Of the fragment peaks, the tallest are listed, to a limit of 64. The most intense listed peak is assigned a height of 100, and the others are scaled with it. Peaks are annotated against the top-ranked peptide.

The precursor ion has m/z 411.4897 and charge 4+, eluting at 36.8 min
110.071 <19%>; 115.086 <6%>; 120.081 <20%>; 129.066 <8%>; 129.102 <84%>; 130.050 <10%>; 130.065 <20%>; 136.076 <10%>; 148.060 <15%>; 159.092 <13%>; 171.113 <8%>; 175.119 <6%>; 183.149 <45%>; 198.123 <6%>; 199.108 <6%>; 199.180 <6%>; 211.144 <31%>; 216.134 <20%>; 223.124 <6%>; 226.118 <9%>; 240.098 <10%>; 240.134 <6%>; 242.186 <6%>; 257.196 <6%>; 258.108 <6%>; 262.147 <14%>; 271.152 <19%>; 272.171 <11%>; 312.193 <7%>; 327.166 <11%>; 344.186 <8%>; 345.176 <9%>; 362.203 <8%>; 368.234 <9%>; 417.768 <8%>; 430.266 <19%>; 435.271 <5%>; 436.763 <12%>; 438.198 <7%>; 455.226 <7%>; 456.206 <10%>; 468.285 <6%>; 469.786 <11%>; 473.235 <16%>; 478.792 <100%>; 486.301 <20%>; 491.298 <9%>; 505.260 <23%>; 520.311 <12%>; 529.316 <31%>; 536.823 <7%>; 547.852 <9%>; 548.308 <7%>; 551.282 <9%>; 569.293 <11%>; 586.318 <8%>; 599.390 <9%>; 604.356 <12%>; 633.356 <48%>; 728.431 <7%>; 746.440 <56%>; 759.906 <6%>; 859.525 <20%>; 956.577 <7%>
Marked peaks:
ion	m/z
AG internal	129.066
y1-H2O	130.050
y1	148.060
PL-CO internal	183.149
b2-H2O	198.123
b2-NH3	199.108
PL internal	211.144
b2	216.134
EQ-H2O internal	240.098
IK internal	242.186
KK internal	257.196
EQ internal	258.108
LTP internal	312.193
b3-H2O	327.166
b6++	344.186
b3	345.176
y8++	430.266
b4-H2O	455.226
b4-NH3	456.206
y9-H2O++	469.786
b4	473.235
y9++	478.792
y5	505.260
y10-H2O++	520.311
y10++	529.316
b5-NH3	569.293
b5	586.318
y6	633.356
y7-H2O	728.431
y7	746.440
y8	859.525
y9	956.577
Best candidate: SKEQLTPLIKKAGTE (high)
Backbone bonds with an ion: 10 of 14
From protein: Apolipoprotein A-II (APOA2, P02652)
Position in protein: 68-82
Organism: Homo sapiens
Order not shown by the fragments: S1-K2, K11-T14

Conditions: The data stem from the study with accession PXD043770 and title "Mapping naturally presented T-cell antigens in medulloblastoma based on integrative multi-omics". The sample was taken from Homo sapiens. Sample details: material: brain tumor tissue; clinical group: medulloblastoma; extract: HLA class II immunoprecipitation (Tü39 and L243). No protease was added before measurement. Tandem mass spectra were obtained on Orbitrap Fusion Lumos by means of HCD fragmentation.